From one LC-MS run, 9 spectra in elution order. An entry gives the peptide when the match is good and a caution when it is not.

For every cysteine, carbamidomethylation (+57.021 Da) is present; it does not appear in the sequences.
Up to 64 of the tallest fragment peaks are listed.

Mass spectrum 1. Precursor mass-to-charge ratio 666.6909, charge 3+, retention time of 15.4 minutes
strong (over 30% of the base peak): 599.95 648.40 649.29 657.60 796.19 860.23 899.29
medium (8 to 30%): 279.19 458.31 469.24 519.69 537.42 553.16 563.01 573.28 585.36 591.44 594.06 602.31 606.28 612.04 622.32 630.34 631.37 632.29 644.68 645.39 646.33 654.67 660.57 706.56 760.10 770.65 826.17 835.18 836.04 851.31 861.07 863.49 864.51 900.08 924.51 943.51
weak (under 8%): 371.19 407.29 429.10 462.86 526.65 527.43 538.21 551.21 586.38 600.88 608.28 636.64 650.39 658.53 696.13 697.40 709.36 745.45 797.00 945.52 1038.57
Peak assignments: 860.23 b15++, 599.95 y15+++, 796.19 b14++, 899.29 y15++, 835.18 y14++, 279.19 y2+, 770.65 y13++, 606.28 b16+++, 622.32 y5+, 660.57 parent-H2O+++, 537.42 b9++, 924.51 y8+, 706.56 y12++, 591.44 y10++, 458.31 b4+, 462.86 y8++, 526.65 y9++, 945.52 b8+, 709.36 y6+, 407.29 y3+
Putative peptide: SIKEKETEKSQSSKKPY selected as M+1, very strong, 99%
Chemical formula: C86H145N23O31
Calculated monoisotopic mass: 1996.0477 Da
Backbone bonds with an ion: 12 of 16
Taxon: Homo sapiens
Observed mass: 1997.051 Da (M+1 peak)

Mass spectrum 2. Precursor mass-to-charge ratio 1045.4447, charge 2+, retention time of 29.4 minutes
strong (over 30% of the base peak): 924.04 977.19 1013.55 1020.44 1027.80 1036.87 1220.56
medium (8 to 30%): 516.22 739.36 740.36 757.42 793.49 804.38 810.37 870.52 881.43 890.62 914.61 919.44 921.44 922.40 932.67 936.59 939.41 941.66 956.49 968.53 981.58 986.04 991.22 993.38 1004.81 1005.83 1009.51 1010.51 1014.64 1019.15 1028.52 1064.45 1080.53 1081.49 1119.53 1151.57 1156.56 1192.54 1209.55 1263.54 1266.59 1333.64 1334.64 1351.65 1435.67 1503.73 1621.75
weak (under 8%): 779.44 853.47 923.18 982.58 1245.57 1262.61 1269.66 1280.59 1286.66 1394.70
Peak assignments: 1036.87 parent-H2O++, 924.04 y17++, 1151.57 y12+, 1333.64 b12-H2O+, 1009.51 y10+, 922.40 b7-NH3+, 986.04 b18++, 1266.59 y13+, 881.43 y9+, 1192.54 b10-NH3+, 739.36 y7+, 1263.54 b11-NH3+, 810.37 y8+, 1081.49 b9+, 939.41 b7+, 1080.53 y11+, 1351.65 b12+, 1209.55 b10+, 981.58 y18++, 1064.45 b9-NH3+, 993.38 b8-NH3+, 1435.67 b13-NH3+, 516.22 b4-NH3+, 1621.75 b15-NH3+, 921.44 b7-H2O+, 779.44 y15++, 1394.70 y14+, 1280.59 b11+, 1262.61 b11-H2O+
Putative peptide: QDCEYKDAAKAATGECTAT, very strong, 99%
Chemical formula: C83H132N24O35S2
Calculated monoisotopic mass: 2088.8728 Da
Backbone bonds with an ion: 12 of 18
Taxon: Homo sapiens
Observed mass: 2088.875 Da

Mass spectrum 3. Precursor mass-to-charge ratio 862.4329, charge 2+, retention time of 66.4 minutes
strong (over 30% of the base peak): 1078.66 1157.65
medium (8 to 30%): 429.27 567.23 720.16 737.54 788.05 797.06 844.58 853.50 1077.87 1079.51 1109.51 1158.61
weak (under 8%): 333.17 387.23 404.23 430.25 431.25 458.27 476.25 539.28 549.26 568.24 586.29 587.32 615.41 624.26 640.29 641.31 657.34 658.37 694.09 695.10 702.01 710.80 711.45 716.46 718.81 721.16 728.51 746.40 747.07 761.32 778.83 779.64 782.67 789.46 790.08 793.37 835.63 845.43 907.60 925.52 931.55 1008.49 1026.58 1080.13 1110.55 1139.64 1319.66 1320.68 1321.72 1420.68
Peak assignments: 1157.65 y11+, 797.06 b15++, 788.05 b15-H2O++, 737.54 b14-H2O++, 1158.61 y11+ isotope, 567.23 b5+, 844.58 y8+, 853.50 parent-H2O++, 1109.51 b10+, 1320.68 y12+, 615.41 y6+, 1319.66 b12+, 549.26 b5-H2O+, 1139.64 y11-H2O+, 404.23 b4+, 1008.49 b9+, 539.28 a5+, 1110.55 b10+ isotope, 845.43 y8+ isotope, 716.46 y7+, 1420.68 b13+, 931.55 y9+, 1321.72 y12+ isotope, 793.37 b7+, 333.17 b3+, 568.24 b5+ isotope
Putative peptide: CTAAYPESKTPLTATL, very strong, 99%
Chemical formula: C75H122N18O26S
Calculated monoisotopic mass: 1722.8498 Da
Backbone bonds with an ion: 10 of 15
Taxon: Homo sapiens
Observed mass: 1722.851 Da

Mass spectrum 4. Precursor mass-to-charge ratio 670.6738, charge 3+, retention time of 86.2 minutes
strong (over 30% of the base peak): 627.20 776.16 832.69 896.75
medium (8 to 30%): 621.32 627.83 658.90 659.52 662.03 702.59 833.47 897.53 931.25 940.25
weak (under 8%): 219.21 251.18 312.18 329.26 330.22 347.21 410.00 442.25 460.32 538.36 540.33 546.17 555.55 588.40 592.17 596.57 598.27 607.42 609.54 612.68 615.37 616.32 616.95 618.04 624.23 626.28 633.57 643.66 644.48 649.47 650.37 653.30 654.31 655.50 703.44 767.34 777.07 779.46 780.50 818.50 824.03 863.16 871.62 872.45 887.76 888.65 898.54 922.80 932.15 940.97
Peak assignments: 896.75 b15++, 832.69 b14++, 627.20 b16+++, 776.16 b13++, 621.32 b16-H2O+++ or b16-NH3+++, 940.25 b16++, 931.25 b16-H2O++, 702.59 b12++, 219.21 y2+, 616.32 b10++, 347.21 y3+, 329.26 y3-H2O+, 460.32 y4+, 779.46 y7+, 818.50 b7+, 780.50 y7+ isotope
Putative peptide: HLPNLNEEQRN(deam)GFIQSL, strong, 95%
Chemical formula: C87H136N26O29
Calculated monoisotopic mass: 2008.9967 Da
Backbone bonds with an ion: 7 of 16
Taxon: Staphylococcus aureus
Observed mass: 2009.000 Da

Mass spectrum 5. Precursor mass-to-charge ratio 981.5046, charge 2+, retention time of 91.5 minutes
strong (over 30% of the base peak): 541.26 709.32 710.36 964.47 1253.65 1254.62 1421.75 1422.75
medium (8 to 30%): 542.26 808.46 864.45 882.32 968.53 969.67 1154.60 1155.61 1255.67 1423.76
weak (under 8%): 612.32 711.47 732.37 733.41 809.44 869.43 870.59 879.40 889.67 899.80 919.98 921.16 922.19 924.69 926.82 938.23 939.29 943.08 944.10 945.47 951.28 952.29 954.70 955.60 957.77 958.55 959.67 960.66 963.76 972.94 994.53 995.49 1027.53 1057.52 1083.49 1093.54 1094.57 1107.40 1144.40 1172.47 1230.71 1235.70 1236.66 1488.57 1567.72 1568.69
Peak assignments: 709.32 y8+, 1253.65 b13+, 541.26 y6+, 1254.62 b13+ isotope, 1422.75 b15+ isotope, 1421.75 b15+, 710.36 y8+ isotope, 542.26 y6+ isotope, 808.46 y9+, 1154.60 b12+, 968.53 b10+, 1155.61 b12+ isotope, 809.44 y9+ isotope, 994.53 y11+, 869.43 b9+, 1093.54 y12+, 1235.70 b13-H2O+, 995.49 y11+ isotope, 1083.49 b11+, 879.40 y10+, 612.32 y7+, 1567.72 y17+, 1094.57 y12+ isotope, 870.59 b9+ isotope
Putative peptide: VVPVAGSCVVDAVPAPGPSPS, strong, 90%
Chemical formula: C86H140N22O28S
Calculated monoisotopic mass: 1960.9928 Da
Backbone bonds with an ion: 8 of 20
Taxon: Homo sapiens
Observed mass: 1960.995 Da

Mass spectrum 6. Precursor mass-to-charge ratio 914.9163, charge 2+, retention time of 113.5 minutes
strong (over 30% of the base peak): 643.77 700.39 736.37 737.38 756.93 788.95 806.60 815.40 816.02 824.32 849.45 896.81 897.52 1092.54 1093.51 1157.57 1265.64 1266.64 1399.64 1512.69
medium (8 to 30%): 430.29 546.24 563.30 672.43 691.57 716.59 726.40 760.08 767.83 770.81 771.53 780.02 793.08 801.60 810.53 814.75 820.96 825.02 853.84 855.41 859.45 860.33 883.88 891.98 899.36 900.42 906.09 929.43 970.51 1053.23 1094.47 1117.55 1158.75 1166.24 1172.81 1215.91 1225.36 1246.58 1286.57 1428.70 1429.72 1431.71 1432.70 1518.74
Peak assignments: 788.95 b13++, 906.09 parent-H2O++, 855.41 b7+, 1246.58 b10+, 1117.55 b9+, 970.51 b8+, 859.45 y7+, 726.40 b6+
Putative peptide: ELRVDLEDFEN(deam)NTAY, weak, 55%; else ELRVDLEDFENN(deam)TAY, weak, 40%
Positional isomers that this scan does not fully resolve.
Taxon: Homo sapiens
Observed mass: 1827.818 Da

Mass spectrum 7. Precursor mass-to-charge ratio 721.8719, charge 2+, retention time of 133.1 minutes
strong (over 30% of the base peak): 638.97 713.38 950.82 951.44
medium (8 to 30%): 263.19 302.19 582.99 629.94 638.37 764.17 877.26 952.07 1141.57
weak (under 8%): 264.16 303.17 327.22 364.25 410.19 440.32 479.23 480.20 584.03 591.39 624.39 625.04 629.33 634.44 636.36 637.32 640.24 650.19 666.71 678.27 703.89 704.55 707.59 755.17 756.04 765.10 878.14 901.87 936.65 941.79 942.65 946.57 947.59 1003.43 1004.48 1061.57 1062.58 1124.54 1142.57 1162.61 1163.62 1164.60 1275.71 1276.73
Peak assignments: 1141.57 b11+, 302.19 y2+, 1003.43 y9+, 1142.57 b11+ isotope, 1004.48 y9+ isotope, 440.32 b4+, 1124.54 b11-NH3+
Putative peptide: VINLPLDSM(ox)AAPW, moderate, 75%
Observed mass: 1441.729 Da

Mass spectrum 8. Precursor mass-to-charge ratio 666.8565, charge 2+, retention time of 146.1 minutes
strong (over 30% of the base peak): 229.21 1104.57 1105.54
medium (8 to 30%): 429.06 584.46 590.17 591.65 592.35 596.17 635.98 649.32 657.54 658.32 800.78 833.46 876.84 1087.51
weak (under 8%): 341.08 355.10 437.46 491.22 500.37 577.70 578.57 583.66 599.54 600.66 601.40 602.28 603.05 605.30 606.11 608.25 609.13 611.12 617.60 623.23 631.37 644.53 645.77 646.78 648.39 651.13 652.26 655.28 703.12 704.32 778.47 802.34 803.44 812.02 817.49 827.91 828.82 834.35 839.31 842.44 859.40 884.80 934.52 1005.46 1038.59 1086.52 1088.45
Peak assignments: 1104.57 b10+, 229.21 y2+, 1105.54 b10+ isotope, 1087.51 b10-NH3+, 833.46 b7+, 934.52 b8+, 1086.52 b10-H2O+, 1005.46 b9+, 842.44 y8+, 500.37 y5+, 605.30 b5+, 1088.45 b10-NH3+ isotope, 491.22 b4+, 834.35 b7+ isotope
Putative peptide: DYVINDLTAVPI, very strong, 99%
Chemical formula: C61H97N13O20
Calculated monoisotopic mass: 1331.6973 Da
Backbone bonds with an ion: 6 of 11
Taxon: Homo sapiens
Observed mass: 1331.698 Da

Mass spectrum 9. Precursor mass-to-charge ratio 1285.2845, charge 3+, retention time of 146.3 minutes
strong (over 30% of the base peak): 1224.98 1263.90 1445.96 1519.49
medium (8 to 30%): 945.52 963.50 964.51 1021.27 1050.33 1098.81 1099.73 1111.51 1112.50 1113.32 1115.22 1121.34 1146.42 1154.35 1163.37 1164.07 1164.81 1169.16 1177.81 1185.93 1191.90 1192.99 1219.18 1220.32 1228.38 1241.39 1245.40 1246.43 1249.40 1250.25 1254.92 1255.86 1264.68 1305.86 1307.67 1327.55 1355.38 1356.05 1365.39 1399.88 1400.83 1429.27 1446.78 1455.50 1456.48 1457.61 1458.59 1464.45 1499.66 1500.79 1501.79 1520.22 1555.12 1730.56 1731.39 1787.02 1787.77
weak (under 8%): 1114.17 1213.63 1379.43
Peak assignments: 1445.96 y28++, 1519.49 y29++, 1263.90 b24++, 1177.81 b22++, 1228.38 b23++, 963.50 b9+, 1787.02 b35++, 1730.56 b34++, 1121.34 b21++, 945.52 b9-H2O+, 1555.12 y30++, 1327.55 y13+, 1021.27 b19++, 1499.66 y15+, 1500.79 y15+ isotope
Putative peptide: TQSVTEVAFPENNKPGEVIAEITASDADSGSNAELVY selected as M+1, strong, 85%
Chemical formula: C165H258N42O64
Calculated monoisotopic mass: 3851.8225 Da
Backbone bonds with an ion: 10 of 36
Taxon: Homo sapiens
Observed mass: 3852.832 Da (M+1 peak)

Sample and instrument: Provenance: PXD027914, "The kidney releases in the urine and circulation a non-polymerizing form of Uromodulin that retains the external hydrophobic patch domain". The sample was prepared from Homo sapiens. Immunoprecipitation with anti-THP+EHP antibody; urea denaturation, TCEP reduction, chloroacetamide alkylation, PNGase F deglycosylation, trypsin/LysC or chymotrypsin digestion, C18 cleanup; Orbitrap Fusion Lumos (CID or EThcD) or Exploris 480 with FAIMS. Sample details: method: Orbitrap Fusion Lumos, chymotrypsin digest, CID. For digestion, chymotrypsin was used. Ion dissociation was performed by CID. Expect fragment mass errors of up to 0.5 m/z.